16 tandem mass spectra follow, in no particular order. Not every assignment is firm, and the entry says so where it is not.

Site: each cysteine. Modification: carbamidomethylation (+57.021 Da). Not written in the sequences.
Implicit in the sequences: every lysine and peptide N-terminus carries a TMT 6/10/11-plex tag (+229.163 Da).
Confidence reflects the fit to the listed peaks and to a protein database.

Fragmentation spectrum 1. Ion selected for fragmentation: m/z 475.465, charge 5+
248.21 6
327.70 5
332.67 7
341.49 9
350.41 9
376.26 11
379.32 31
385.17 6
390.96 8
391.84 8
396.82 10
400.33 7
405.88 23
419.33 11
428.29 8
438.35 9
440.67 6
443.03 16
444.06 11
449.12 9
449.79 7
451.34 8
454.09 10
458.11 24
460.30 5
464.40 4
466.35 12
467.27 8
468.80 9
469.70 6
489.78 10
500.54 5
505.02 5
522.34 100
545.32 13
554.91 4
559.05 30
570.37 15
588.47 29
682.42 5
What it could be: unknown
Measured neutral mass: 2372.289 Da

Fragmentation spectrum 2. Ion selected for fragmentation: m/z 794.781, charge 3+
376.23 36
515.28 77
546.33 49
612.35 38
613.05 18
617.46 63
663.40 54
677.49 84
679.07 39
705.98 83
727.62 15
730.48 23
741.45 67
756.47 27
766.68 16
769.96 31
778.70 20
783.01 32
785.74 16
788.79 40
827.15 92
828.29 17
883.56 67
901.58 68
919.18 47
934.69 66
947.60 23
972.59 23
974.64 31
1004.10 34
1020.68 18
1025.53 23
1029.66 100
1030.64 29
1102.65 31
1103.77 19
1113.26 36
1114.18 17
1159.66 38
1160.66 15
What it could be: no peptide assigned
Measured neutral mass: 2381.321 Da

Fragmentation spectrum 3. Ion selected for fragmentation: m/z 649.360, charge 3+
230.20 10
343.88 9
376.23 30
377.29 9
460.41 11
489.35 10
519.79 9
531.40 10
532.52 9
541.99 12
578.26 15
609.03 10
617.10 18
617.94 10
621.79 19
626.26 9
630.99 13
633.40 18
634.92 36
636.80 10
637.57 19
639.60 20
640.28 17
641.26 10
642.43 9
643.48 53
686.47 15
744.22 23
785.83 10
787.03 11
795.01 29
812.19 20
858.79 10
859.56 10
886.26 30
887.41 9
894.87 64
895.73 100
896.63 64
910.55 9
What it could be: no peptide assigned
Measured neutral mass: 1945.058 Da

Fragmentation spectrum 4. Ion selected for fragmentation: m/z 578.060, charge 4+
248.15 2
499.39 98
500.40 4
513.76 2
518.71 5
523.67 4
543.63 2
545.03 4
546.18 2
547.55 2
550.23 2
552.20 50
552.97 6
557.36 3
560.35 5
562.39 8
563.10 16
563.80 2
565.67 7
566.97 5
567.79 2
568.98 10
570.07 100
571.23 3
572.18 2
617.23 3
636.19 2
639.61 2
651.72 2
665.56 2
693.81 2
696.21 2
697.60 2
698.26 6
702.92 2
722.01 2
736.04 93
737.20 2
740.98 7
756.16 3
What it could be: no reliable match
Measured neutral mass: 2308.211 Da

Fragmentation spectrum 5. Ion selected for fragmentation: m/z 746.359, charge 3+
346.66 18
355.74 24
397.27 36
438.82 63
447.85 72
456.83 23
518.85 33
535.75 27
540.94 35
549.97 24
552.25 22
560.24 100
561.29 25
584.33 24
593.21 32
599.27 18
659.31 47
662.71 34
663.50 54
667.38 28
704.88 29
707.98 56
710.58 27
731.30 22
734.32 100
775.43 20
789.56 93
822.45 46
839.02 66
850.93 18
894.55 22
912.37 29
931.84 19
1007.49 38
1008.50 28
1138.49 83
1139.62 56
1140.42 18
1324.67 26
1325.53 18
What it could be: no confident match
Measured neutral mass: 2236.055 Da

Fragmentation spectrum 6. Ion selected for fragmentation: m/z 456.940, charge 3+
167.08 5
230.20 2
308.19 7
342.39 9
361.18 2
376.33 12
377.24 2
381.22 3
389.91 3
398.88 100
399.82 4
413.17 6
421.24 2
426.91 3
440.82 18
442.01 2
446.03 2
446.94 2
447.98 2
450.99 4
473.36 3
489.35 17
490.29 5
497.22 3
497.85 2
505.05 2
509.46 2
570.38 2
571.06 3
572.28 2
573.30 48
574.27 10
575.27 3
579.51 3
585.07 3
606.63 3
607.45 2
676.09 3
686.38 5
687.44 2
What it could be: unassigned
Measured neutral mass: 1367.798 Da

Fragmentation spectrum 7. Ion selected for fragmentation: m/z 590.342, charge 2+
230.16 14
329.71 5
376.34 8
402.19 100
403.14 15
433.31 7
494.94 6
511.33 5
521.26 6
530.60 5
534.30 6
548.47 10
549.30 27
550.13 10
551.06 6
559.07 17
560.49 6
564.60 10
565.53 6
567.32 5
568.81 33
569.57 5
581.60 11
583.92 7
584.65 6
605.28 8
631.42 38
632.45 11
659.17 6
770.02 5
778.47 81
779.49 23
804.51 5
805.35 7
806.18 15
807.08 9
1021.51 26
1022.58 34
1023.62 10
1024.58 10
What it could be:
#1 GDFPTGK [likely]
Measured neutral mass: 1178.669 Da
Annotation: 376.34 y1 | 433.31 y2 | 534.30 y3 | 631.42 y4 | 778.47 y5 | 402.19 b2 | 549.30 b3 | 804.51 b6 | 521.26 a3 | 581.60 precursor-H2O^2 | 403.14 b2 isotope | 550.13 b3 isotope | 632.45 y4 isotope | 779.49 y5 isotope

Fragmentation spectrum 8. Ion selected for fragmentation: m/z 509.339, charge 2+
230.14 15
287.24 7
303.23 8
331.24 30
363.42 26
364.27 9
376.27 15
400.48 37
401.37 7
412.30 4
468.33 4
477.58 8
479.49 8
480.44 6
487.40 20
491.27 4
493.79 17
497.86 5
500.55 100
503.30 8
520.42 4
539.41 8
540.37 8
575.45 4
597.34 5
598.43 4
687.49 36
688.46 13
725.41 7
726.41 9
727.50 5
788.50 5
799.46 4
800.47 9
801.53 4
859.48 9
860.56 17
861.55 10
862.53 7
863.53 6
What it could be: unidentified
Measured neutral mass: 1016.663 Da

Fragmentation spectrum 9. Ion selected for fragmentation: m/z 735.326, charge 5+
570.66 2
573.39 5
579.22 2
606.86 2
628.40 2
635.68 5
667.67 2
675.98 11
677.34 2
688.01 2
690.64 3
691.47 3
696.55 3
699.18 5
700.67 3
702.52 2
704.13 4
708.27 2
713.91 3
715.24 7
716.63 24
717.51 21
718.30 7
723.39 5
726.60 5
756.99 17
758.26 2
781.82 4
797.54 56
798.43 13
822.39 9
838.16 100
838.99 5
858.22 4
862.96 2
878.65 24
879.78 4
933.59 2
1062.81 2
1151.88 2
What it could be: no peptide assigned
Measured neutral mass: 3671.594 Da

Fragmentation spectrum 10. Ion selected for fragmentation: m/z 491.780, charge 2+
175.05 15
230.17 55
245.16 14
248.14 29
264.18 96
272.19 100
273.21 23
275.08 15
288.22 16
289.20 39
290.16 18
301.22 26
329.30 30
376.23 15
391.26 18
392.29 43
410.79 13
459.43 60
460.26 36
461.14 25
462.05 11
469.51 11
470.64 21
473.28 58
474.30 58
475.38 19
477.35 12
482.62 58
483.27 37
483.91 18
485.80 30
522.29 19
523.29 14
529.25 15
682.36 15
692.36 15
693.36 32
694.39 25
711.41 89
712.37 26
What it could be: not identified
Measured neutral mass: 981.545 Da

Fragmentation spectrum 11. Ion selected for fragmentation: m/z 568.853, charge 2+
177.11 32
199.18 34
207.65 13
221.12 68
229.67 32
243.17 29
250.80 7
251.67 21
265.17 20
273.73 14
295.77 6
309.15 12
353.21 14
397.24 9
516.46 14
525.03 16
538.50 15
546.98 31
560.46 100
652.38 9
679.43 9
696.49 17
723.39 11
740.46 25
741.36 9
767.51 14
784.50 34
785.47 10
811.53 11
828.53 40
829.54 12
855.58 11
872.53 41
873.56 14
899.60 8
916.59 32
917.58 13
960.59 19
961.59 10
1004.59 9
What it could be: no reliable match
Measured neutral mass: 1135.691 Da

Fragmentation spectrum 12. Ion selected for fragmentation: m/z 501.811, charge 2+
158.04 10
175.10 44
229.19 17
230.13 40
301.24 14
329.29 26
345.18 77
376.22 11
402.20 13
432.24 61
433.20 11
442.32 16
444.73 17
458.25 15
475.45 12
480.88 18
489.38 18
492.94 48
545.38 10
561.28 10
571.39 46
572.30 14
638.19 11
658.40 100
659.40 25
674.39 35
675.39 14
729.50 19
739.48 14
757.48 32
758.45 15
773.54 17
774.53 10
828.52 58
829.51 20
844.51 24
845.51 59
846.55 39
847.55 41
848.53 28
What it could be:
#1 VLESVAR [very likely]
Protein match: CDGSH iron-sulfur domain-containing protein 2 (CISD2, Q8N5K1) | Measured neutral mass: 1001.607 Da
Annotation: 175.10 y1 | 345.18 y3 | 432.24 y4 | 561.28 y5 | 674.39 y6 | 329.29 b1 | 442.32 b2 | 571.39 b3 | 658.40 b4 | 757.48 b5 | 828.52 b6 | 158.04 y1-NH3 | 229.19 y2-NH3 | 739.48 b5-H2O | 301.24 a1 | 729.50 a5 | 492.94 precursor-H2O^2 | 433.20 y4 isotope | 572.30 b3 isotope | 659.40 b4 isotope | 675.39 y6 isotope | 758.45 b5 isotope | 829.51 b6 isotope

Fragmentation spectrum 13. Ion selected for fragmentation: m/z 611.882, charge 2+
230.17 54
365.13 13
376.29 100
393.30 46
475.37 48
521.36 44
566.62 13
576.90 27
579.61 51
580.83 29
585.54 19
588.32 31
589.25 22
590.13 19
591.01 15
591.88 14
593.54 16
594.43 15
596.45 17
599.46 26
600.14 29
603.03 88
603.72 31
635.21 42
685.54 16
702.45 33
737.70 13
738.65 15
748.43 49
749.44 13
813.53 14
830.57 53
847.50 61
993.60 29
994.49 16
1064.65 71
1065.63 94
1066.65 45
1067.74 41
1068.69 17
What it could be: no confident match
Measured neutral mass: 1221.749 Da

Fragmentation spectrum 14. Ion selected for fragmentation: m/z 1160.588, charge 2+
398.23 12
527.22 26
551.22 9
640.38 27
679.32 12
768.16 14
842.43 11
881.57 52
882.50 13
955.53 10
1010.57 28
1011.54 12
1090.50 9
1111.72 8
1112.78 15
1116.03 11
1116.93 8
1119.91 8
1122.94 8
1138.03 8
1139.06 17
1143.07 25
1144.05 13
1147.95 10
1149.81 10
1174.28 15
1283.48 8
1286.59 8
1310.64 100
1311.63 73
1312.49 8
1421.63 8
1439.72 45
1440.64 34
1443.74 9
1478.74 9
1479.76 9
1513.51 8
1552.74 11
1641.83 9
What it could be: none found
Measured neutral mass: 2319.161 Da

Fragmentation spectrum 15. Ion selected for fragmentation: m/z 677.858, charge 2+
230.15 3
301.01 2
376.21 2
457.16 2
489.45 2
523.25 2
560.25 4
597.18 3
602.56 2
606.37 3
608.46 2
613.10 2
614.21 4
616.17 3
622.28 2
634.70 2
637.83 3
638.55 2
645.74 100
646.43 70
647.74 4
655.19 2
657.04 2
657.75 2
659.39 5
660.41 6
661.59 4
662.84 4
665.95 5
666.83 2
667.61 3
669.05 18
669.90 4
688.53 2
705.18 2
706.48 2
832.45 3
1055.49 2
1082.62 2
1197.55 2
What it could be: unassigned
Measured neutral mass: 1353.701 Da

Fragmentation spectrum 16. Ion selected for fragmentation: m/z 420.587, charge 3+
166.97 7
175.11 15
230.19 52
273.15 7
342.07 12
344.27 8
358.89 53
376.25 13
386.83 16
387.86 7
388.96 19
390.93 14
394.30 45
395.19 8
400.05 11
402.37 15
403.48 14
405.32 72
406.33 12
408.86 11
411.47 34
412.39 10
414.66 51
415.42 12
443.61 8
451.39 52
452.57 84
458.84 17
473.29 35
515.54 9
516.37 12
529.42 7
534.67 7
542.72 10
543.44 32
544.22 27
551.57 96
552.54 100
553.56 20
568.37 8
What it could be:
#1 NAEKPSR [toss-up]
Measured neutral mass: 1258.739 Da
Annotation: 175.11 y1 | 358.89 y4^2 | 458.84 y6^2 | 344.27 b1 | 451.39 b4^2 | 543.44 b6^2 | 342.07 y3-NH3 | 414.66 precursor-H2O^3

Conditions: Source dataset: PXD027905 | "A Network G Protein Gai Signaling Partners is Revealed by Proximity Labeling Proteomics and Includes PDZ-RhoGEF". The sample analysed here came from Homo sapiens. The peptides result from digestion with trypsin. Precursors were fragmented using CID; instrument: Orbitrap Fusion. Fragment m/z values are accurate only to about 0.5.